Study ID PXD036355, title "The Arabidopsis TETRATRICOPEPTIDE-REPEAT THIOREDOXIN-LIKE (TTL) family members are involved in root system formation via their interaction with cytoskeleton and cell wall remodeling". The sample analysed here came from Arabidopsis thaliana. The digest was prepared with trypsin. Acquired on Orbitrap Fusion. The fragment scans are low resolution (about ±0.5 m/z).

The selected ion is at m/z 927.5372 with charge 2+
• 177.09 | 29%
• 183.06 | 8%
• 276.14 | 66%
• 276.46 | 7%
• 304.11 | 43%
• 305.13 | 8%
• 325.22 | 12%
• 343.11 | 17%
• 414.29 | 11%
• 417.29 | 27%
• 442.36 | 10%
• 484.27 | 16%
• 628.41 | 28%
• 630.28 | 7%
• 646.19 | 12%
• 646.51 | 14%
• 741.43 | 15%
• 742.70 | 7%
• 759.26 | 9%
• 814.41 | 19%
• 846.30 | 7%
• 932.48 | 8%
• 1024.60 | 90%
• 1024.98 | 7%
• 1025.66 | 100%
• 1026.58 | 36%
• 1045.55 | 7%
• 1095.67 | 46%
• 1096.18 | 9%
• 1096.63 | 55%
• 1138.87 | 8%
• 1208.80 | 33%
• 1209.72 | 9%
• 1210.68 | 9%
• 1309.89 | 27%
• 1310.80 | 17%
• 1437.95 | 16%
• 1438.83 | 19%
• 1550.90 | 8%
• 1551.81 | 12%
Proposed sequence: (cam)-FVIQTLAPLGC(cam)LPIVR
Assignment confidence: 0.65
Ions assigned: 177.09 [a1] | 276.14 [a2] | 304.11 [b2] | 417.29 [b3] | 484.27 [y4] | 628.41 [b5-H2O] | 646.51 [b5] | 741.43 [b6-H2O] | 742.70 [b6-NH3] | 759.26 [b6] | 814.41 [y7] | 1024.60 [y9] | 1095.67 [y10] | 1208.80 [y11] | 1209.72 [y11 iso1] | 1309.89 [y12] | 1310.80 [y12 iso1] | 1437.95 [y13] | 1550.90 [y14]